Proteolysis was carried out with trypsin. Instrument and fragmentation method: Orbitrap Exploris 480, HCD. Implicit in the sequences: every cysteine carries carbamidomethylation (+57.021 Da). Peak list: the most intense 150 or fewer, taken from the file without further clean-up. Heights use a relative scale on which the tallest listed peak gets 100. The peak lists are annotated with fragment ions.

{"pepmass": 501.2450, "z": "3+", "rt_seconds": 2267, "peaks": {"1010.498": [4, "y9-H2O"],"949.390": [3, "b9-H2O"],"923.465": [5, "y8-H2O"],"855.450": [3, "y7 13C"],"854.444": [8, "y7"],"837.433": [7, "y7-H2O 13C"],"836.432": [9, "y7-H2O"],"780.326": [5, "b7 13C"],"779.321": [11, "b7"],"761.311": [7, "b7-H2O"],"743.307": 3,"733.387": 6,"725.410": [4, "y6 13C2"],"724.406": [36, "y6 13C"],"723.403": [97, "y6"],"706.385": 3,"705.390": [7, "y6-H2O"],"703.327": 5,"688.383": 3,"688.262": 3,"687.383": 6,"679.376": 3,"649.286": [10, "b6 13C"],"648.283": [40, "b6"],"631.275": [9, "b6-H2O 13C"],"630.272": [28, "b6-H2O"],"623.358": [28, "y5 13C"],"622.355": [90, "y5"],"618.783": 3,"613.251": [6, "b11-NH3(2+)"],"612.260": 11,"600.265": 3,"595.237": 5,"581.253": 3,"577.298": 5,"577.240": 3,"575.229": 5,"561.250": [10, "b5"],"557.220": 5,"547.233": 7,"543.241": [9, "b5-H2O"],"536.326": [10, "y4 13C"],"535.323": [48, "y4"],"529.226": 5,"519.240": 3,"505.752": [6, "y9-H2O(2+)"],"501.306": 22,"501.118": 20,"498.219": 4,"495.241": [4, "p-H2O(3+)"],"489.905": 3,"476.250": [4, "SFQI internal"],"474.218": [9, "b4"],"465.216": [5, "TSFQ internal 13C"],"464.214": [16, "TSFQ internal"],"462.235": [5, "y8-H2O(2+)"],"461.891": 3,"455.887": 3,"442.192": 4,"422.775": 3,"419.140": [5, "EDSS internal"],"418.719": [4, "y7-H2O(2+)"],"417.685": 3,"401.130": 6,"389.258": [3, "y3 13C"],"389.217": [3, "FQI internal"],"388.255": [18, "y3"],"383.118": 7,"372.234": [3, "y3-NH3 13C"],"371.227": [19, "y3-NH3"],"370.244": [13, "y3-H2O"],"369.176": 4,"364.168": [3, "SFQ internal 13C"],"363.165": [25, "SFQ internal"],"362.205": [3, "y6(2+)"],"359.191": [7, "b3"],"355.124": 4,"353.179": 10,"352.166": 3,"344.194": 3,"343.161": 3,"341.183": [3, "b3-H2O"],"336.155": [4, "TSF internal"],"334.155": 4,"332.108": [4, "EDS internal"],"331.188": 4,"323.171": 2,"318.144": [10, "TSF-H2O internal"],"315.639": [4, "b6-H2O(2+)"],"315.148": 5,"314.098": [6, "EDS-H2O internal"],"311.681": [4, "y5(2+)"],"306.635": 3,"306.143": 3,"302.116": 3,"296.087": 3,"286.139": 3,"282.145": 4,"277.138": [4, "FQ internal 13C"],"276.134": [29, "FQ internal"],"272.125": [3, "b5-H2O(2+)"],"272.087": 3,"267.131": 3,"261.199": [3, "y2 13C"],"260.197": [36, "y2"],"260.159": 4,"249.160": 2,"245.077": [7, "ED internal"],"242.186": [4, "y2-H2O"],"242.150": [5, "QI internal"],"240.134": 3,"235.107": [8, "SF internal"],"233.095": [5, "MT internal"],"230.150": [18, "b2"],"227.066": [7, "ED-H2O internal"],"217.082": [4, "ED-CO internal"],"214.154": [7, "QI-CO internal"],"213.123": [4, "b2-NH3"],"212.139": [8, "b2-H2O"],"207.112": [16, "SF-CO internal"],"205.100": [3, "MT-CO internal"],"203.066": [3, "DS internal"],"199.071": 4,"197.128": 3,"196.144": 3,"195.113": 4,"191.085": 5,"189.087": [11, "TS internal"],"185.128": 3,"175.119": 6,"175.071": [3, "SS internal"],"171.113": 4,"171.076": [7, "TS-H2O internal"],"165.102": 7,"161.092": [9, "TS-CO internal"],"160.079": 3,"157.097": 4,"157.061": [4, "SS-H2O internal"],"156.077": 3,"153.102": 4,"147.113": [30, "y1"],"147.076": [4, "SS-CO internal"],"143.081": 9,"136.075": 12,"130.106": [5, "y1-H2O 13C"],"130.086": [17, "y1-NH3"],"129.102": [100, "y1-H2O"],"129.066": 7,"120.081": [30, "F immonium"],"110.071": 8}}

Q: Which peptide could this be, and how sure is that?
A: TKEDSSMTSFQIK (0.99)

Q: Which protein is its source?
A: BnaA09g14400D protein (BnaA09g14400D, A0A078I535, Brassica napus), residues 135 to 147; number of other genes with the same peptide: 1.

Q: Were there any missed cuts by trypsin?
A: 1; cleavage was missed after K2.